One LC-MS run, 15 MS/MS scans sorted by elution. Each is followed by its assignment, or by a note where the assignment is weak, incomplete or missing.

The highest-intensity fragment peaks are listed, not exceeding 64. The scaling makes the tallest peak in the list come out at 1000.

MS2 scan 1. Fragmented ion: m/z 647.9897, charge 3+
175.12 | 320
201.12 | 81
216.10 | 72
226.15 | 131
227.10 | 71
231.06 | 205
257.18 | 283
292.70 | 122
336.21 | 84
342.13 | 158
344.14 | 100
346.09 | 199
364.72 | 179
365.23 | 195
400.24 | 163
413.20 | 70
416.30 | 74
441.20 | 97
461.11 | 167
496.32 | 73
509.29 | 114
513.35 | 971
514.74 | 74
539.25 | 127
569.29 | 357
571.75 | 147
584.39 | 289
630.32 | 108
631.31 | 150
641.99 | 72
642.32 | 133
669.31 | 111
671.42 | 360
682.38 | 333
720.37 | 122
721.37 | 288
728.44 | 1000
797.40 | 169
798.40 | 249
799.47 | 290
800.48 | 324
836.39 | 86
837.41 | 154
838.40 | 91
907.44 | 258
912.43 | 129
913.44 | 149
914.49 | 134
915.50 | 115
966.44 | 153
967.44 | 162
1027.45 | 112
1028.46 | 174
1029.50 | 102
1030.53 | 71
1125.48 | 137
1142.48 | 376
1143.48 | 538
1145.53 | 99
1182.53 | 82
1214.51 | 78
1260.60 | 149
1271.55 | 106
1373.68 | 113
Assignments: no assignments
Best candidate: unknown

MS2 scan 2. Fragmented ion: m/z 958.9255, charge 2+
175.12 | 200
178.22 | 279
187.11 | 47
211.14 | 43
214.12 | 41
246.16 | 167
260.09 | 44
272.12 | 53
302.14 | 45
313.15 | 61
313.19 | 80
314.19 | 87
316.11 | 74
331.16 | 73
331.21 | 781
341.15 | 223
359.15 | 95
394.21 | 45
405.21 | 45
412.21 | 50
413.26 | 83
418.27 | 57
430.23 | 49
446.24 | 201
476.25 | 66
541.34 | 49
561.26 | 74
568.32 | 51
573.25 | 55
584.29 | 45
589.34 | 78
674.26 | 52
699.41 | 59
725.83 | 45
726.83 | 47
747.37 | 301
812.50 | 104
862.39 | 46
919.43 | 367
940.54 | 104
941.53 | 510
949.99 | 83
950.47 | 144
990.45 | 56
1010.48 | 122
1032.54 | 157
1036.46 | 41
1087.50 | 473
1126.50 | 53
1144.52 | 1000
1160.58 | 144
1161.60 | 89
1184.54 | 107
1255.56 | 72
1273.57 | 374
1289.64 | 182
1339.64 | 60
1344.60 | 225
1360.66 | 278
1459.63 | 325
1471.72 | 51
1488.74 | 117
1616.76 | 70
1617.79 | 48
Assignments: y12 (1144.52), y11 (1087.50), y13 (1273.57), y15 (1459.63), y7 (747.37), y14 (1344.60), b4-H2O (341.15), y4 (446.24), y1 (175.12), b4 (359.15), int(DAE) (316.11), y5 (561.26), a4 (331.16), y13-H2O (1255.56), y10 (990.45), b6 (573.25), b3 (272.12), y12-H2O (1126.50), int(SV) (187.11), y8 (862.39), int(DSV) (302.14), int(GDS) (260.09)
Best candidate: VGDSVDAEGPAGDSVDAE[+14.0157]GR (35%); alternatively VGDSVDAEGPAGDSVDAEGR[+14.0157] (20%); alternatively other (45%)
Positional isomers that this scan does not fully resolve.

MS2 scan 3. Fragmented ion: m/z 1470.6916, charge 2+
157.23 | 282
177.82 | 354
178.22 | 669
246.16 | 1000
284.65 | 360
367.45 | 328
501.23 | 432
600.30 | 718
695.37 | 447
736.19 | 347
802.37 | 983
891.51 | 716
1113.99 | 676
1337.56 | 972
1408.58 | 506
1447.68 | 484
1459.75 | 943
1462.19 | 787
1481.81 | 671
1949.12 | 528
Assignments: y2 (246.16), y7 (802.37), y12 (1337.56), b7 (600.30), y20(2+) (1113.99), y13 (1408.58), b8-H2O (695.37), b6 (501.23)
Best candidate: AGTAEAVIPENHEVLAGPDEHPQDTDAR with an M+1 precursor (90%)
Bonds covered: 7 of 27
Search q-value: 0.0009
Protein match: Ubiquitin carboxyl-terminal hydrolase MINDY-1 (MINDY1, Q8N5J2)

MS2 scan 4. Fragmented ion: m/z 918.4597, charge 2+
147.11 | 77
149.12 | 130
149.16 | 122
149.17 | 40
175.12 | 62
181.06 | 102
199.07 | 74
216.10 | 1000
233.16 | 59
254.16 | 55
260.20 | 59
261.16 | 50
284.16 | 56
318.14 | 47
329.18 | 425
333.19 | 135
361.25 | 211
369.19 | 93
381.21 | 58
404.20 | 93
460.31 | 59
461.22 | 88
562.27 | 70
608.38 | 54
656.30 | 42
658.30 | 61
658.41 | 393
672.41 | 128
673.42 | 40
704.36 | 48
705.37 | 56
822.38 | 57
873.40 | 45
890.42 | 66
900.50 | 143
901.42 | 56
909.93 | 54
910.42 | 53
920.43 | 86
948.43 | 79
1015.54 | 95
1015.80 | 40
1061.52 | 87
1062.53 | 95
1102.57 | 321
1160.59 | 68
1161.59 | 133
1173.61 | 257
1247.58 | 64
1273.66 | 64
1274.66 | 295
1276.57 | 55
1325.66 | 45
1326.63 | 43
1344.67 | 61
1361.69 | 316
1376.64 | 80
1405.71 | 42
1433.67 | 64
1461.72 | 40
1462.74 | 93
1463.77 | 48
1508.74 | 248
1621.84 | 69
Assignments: y12 M+1 (1274.66), y3 (333.19), y11 M+1 (1161.59), y10 M+1 (1062.53), y10 (1061.52), y9 (948.43), y11 (1160.59), y12 (1273.66), y1 (175.12), b6-NH3 (658.30), b16-NH3(2+) (822.38), y7 (705.37), y14 (1461.72)
Best candidate: KNMGMIVINEGSLDGTR with an M+1 precursor (90%)
Bonds covered: 8 of 16
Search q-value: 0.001
Protein match: Phospholipid-transporting ATPase IA (ATP8A1, Q9Y2Q0)

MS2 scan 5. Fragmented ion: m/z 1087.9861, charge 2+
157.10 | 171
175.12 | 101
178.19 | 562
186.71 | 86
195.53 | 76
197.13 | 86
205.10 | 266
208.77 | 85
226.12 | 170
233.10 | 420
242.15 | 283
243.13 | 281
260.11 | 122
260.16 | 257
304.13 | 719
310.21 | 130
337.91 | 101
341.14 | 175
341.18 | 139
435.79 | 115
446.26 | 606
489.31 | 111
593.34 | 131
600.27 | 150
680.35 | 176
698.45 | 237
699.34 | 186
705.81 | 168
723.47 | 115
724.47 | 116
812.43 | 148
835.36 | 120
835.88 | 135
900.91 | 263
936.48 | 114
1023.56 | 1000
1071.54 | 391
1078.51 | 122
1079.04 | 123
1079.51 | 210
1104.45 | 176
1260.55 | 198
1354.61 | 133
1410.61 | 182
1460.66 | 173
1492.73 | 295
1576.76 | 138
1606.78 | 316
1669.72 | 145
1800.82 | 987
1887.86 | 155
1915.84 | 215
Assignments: y16 (1800.82), b3 (304.13), b2 (233.10), b10 (1071.54), y2-H2O (242.15), y2-NH3 (243.13), a2 (205.10), y16(2+) (900.91), y2 (260.16), b18 (1915.84), y11 (1260.55), y10 (1104.45), int(PQD) (341.14), y13 (1460.66), b6 (600.27)
Best candidate: TMAAPQDSLRPGEEDEGMQL (90%)
Precursor mass error: -2.0 ppm
Bonds covered: 8 of 19
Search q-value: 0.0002
Protein match: Receptor for retinol uptake STRA6 (STRA6, Q9BX79)
Termini: one end was not made by the enzyme

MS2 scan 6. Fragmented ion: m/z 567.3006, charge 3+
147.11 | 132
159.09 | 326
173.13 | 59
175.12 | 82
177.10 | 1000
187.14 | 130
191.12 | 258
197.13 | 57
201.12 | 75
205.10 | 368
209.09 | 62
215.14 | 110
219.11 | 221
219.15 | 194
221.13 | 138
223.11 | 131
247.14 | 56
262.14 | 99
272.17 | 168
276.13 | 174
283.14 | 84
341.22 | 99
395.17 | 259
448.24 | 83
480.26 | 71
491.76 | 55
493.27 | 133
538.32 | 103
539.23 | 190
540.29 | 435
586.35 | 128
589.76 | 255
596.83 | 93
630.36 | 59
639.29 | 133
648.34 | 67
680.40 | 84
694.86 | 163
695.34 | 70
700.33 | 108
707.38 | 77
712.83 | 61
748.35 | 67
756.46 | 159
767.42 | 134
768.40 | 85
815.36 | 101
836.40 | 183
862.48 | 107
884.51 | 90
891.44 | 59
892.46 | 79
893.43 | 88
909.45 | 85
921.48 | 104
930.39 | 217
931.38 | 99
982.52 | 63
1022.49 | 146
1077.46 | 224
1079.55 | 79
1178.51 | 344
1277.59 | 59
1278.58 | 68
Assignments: y9(2+) (540.29), imm. W (159.09), b3 (395.17), y6 (767.42), y10(2+) (596.83), y7(2+) (448.24), y1 (175.12), y9 (1079.55), y8 (982.52), b2 (209.09), y5 (630.36), y8(2+) (491.76)
Best candidate: [-18.0106]-EPWLLPSQHNDIIR (70%); alternatively other (30%)

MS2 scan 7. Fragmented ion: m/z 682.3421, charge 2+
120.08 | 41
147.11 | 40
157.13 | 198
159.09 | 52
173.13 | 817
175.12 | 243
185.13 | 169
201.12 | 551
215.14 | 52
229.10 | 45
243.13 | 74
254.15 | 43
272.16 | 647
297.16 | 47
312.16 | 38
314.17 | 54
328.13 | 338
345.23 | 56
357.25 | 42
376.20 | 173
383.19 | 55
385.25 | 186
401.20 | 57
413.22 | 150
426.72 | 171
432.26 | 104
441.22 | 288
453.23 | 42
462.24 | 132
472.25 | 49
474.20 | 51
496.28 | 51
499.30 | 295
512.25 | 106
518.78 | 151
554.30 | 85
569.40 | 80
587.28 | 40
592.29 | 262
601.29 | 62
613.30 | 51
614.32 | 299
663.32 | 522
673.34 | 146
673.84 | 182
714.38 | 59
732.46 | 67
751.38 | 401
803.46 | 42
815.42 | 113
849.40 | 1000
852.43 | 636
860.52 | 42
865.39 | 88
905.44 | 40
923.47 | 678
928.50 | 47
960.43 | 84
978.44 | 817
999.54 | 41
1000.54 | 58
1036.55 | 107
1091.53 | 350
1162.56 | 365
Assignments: y8 (923.47), y7 (852.43), y6 (751.38), b3 (328.13), y5 (614.32), y4 (499.30), b4 (441.22), y1 (175.12), y3 (385.25), precursor-H2O(2+) M+1 (673.84), y6(2+) (376.20), y7(2+) (426.72), y9(2+) (518.78), a4 (413.22), precursor-H2O(2+) (673.34), y8(2+) (462.24), y9 (1036.55), b5 (512.25), b8 (865.39), y10(2+) (554.30), b6 (613.30), a2 (229.10), y8-H2O(2+) (453.23)
Best candidate: C[+39.9949]LALATHDNPLR (75%); alternatively other (25%)

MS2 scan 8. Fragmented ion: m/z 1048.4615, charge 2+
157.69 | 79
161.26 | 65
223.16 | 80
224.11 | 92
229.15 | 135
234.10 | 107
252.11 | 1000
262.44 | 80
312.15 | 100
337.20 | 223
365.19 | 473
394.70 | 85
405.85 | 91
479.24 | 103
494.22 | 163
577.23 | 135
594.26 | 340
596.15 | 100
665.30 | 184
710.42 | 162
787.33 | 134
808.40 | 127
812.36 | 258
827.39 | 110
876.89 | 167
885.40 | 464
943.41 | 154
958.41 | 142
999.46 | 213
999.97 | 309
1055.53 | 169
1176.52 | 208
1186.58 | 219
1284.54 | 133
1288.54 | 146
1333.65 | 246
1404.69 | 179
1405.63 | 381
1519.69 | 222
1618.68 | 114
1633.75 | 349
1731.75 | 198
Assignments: b3 (252.11), b4 (365.19), b16-H3PO4(2+) (885.40), y14-H3PO4 (1633.75), b6 (594.26), precursor-H3PO4(2+) M+1 (999.97), b8 (812.36), y11-H3PO4 (1333.65), a4 (337.20), y13-H3PO4 (1519.69), y10-H3PO4 (1186.58), precursor-H3PO4(2+) (999.46), y14 (1731.75), b7 (665.30), y12-H3PO4 (1404.69), y9-H3PO4 (1055.53), y6-H3PO4 (710.42), b9 (943.41), b12 (1288.54), b6-NH3 (577.23), y2 (229.15), b14(2+) (787.33), y10 (1284.54), y6 (808.40), b3-H2O (234.10), b5 (479.24), a3 (224.11)
Best candidate: GGHINDAFMTEDERLT[+79.9663]PL (95%)
Precursor mass error: +0.1 ppm
Bonds covered: 10 of 17
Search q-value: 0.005
Protein match: Collectrin (CLTRN, Q9HBJ8)

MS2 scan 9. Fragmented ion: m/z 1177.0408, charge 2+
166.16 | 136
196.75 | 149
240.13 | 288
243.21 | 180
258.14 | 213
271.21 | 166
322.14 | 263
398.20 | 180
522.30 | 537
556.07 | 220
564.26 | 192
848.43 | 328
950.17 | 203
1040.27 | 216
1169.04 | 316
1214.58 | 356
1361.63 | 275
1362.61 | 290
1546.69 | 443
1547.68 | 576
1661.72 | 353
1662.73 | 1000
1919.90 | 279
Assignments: y13 M+1 (1547.68), y4 (522.30), y13 (1546.69), y14 (1661.72), y7 (848.43), b3 (322.14), b5 (564.26)
Best candidate: YASIEKN[+0.9840]GEFFMSPNDFVTR (60%); alternatively other (40%)

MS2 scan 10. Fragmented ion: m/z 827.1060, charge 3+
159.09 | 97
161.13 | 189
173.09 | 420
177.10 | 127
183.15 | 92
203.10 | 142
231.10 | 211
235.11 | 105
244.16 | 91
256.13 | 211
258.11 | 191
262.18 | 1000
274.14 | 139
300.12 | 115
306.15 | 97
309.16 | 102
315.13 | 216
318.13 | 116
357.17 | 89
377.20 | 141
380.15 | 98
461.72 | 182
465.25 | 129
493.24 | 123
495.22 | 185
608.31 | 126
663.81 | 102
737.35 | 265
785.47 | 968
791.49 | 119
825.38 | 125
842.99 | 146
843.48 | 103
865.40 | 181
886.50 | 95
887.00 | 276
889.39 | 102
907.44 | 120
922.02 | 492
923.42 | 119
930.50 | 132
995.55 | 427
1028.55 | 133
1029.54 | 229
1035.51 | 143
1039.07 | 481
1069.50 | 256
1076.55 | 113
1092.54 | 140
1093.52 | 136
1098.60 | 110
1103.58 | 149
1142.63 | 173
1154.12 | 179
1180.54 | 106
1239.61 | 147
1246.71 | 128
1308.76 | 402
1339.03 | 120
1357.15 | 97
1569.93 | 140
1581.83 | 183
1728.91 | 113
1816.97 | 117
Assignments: no assignments
Best candidate: not identified

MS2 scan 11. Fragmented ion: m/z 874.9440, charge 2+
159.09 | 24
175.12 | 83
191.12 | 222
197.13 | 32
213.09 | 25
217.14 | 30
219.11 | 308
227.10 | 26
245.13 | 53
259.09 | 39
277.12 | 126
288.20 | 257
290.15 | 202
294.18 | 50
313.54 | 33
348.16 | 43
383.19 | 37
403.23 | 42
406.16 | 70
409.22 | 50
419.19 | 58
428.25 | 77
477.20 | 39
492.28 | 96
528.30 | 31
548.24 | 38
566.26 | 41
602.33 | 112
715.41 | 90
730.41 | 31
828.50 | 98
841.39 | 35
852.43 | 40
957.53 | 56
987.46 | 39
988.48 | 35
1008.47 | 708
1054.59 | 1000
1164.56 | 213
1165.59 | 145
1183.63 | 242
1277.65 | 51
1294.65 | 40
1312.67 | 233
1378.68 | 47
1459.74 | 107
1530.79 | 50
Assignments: y9 (1054.59), b2 (219.11), y2 (288.20), y10 (1183.63), y11 (1312.67), a2 (191.12), b3 (290.15), int(FE) (277.12), y5 (602.33), y12 (1459.74), y7 (828.50), y6 (715.41), y1 (175.12), int(FEE) (406.16), int(AAFE) (419.19), y8 (957.53), int(AFE) (348.16), y3 (403.23), b5 (566.26), y11-H2O (1294.65), int(AFEE) (477.20), int(EE) (259.09), b5-H2O (548.24), int(EP) (227.10)
Best candidate: FAAFEEPELLAQDIR (99%)
Precursor mass error: -2.7 ppm
Bonds covered: 12 of 14
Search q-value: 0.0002
Protein match: Epoxide hydrolase 1 (EPHX1, P07099)
Termini: one end was not made by the enzyme

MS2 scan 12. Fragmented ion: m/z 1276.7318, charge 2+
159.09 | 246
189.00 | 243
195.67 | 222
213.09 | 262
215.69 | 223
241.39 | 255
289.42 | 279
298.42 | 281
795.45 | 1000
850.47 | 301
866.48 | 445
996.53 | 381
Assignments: b9 (795.45), b10 (866.48)
Best candidate: LRSVGAPGGAPTPALGPSAPQKPLRR with an M+1 precursor (60%); alternatively other (40%)

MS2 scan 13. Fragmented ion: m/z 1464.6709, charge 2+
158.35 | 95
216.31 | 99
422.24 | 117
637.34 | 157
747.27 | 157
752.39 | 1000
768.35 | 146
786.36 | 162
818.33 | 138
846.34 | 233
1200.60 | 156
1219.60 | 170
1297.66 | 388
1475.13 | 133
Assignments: y8 (752.39), y13 (1297.66), b9 (786.36), y7-H2O (637.34), y12 (1200.60), b9-H2O (768.35)
Best candidate: ATEGGGEALPSGSEC[+57.0215]EVPLMGFPGPGLQSP (60%); alternatively other (40%)

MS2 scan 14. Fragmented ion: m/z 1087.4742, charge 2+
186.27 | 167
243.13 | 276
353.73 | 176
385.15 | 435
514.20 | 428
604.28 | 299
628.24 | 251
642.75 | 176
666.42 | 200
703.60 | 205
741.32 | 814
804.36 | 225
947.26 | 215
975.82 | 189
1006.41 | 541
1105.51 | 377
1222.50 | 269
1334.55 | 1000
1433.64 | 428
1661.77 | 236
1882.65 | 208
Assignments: y11 (1334.55), b7 (741.32), y8 (1006.41), b4 (385.15), y12 (1433.64), b5 (514.20), y9 (1105.51), y4 (604.28), int(LE) (243.13), b6 (628.24), y6 (804.36)
Best candidate: C[+39.9949]GALENLVNDVSDEAWNER (70%); alternatively other (30%)

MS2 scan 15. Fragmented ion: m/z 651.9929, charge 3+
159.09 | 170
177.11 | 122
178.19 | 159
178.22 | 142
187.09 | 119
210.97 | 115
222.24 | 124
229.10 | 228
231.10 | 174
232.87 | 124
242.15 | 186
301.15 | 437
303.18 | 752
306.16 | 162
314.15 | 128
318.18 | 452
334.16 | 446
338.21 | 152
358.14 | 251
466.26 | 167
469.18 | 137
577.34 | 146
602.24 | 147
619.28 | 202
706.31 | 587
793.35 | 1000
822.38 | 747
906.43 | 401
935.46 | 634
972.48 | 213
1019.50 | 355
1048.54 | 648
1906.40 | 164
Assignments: y7 (793.35), y2 (303.18), b7 (822.38), b9 (1048.54), b8 (935.46), y6 (706.31), y8 (906.43), y9 (1019.50), b3 (358.14), a2 (229.10), y5 (619.28), int(TE) (231.10), b4-H2O (469.18)
Best candidate: C[+39.9949]LTEVVHILLSSNSDQR (70%); alternatively other (30%)

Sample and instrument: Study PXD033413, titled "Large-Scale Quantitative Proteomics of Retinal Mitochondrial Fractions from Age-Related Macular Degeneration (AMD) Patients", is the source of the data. This sample is of Homo sapiens origin. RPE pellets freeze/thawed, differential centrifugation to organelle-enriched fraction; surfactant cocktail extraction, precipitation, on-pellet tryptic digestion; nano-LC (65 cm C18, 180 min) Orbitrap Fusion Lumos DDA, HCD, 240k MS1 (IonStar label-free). Recorded for this sample: material: retinal pigment epithelium, organelle-enriched fraction; clinical group: early AMD (Minnesota Grading System stage 2). The enzyme used for digestion was trypsin. The instrument was Orbitrap Fusion Lumos.